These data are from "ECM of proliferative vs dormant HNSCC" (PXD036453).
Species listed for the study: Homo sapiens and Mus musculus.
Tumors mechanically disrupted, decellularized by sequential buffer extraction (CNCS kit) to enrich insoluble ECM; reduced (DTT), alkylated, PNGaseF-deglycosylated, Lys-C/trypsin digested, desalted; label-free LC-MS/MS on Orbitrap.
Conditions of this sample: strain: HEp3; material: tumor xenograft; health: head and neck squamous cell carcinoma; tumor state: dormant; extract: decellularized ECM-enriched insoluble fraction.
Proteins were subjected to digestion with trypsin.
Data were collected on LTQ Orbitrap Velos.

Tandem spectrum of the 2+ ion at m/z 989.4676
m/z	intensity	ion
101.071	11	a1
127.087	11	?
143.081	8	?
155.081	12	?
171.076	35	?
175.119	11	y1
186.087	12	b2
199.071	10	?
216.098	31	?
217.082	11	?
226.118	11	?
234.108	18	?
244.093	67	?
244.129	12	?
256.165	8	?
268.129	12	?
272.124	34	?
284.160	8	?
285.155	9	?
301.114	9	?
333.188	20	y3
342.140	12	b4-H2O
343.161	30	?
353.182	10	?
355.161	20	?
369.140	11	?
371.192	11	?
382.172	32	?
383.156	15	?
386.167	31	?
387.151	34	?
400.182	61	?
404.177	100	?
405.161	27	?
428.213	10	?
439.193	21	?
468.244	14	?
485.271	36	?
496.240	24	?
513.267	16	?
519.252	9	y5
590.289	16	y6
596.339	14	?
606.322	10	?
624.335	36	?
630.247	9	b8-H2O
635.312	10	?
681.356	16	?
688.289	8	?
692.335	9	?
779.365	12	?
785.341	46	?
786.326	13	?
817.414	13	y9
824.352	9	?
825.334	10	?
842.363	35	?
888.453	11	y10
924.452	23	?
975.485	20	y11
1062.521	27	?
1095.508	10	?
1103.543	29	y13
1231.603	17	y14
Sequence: (cam)-AGSSSGSGVQGASAGGLAADASR [40%]
Measured neutral mass: 1976.921 Da